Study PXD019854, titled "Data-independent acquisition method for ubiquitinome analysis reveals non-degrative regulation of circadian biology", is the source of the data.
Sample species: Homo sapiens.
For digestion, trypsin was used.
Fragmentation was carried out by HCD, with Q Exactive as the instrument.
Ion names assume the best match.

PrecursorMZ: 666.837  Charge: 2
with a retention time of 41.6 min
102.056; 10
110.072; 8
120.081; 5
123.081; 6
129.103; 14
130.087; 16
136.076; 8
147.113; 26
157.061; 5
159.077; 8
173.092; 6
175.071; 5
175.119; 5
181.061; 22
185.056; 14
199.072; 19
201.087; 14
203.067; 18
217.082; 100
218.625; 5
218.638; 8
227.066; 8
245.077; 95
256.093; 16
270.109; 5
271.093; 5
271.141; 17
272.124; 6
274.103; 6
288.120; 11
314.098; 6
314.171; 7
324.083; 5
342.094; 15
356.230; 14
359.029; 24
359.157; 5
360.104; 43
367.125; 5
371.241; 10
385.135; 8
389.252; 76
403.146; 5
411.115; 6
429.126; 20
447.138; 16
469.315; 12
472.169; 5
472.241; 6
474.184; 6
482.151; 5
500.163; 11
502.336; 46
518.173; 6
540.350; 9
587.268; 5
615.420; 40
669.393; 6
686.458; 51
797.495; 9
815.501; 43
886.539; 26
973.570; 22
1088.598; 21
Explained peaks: imm(E) 102.056, y1-H2O 129.103, y1-NH3 130.087, y1 147.113, internal SA 159.077, internal AE-CO 173.092, internal DS-CO 175.071, internal DS-H2O 185.056, internal AE 201.087, internal DS 203.067, a2 217.082, b2-H2O 227.066, b2 245.077, internal DSA-H2O 256.093, internal SAE-H2O 270.109, internal AEA 272.124, internal DSA 274.103, internal SAE 288.120, internal EAL 314.171, b3-H2O 342.094, internal LK(gg) 356.230, internal SAEA 359.157, b3 360.104, y2-H2O 371.241, y2 389.252, internal EDSA 403.146, b4-H2O 429.126, b4 447.138, internal LLK(gg) 469.315, b5-H2O 500.163, y3 502.336, b5 518.173, internal ALLK(gg) 540.350, y4 615.420, y5 686.458, y6-H2O 797.495, y6 815.501, y7 886.539, y8 973.570, y9 1088.598
Proposed peptide: DEDSAEALLK(gg)K [0.99]
Mods: a diglycine remnant of ubiquitin on K10; From protein: Spectrin alpha chain, non-erythrocytic 1 (SPTAN1, Q13813); Residues the ladder does not order: D1-E2